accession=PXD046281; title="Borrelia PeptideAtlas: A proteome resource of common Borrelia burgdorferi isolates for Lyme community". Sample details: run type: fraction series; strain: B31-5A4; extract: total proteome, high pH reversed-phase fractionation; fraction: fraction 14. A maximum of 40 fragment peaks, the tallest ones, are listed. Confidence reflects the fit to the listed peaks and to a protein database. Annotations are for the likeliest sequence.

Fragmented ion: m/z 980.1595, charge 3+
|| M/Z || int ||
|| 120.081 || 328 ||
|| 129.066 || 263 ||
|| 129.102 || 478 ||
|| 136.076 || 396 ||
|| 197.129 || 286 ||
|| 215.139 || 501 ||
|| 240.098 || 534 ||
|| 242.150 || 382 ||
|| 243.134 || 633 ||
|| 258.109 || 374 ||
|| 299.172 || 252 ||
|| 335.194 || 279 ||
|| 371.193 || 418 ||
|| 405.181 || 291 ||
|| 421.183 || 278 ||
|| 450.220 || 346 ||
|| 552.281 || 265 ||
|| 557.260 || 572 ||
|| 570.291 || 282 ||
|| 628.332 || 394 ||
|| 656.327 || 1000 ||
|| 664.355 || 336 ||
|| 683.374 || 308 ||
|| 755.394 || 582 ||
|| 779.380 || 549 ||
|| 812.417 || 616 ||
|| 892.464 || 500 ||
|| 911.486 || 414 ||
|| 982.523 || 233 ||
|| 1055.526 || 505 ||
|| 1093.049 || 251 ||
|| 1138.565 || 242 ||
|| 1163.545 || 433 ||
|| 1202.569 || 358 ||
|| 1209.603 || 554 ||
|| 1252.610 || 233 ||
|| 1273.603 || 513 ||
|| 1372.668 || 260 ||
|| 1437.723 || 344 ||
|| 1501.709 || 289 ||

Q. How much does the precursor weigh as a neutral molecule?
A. 2937.457 Da; that is (m/z − 1.00728) times 3.

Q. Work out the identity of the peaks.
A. 335.194 (y(3) +TSK); 450.220 (y(4) +D); 664.355 (y(6) +TI); 779.380 (y(7) +D); 892.464 (y(8) +L); 1055.526 (y(9) +Y); 1202.569 (y(10) +M[Oxidation]); 1273.603 (y(11) +A); 1372.668 (y(12) +V); 1501.709 (y(13) +E); 242.150 (b(3) +AAV); 371.193 (b(4) +E); 557.260 (b(6) +EG); 656.327 (b(7) +V); 755.394 (b(8) +V); 129.102 (y(1)-H2O); 1138.565 (y(10)-CH4SO); 1209.603 (y(11)-CH4SO); 1437.723 (y(13)-CH4SO); 628.332 (a(7)); 197.129 (internal VP); 215.139 (internal TL); 243.134 (internal IE); 136.076 (imm. Y)

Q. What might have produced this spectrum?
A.
#1 AAVEEGVVPGGGSTLIEVAM[Oxidation]YLDTIDTSK [confident]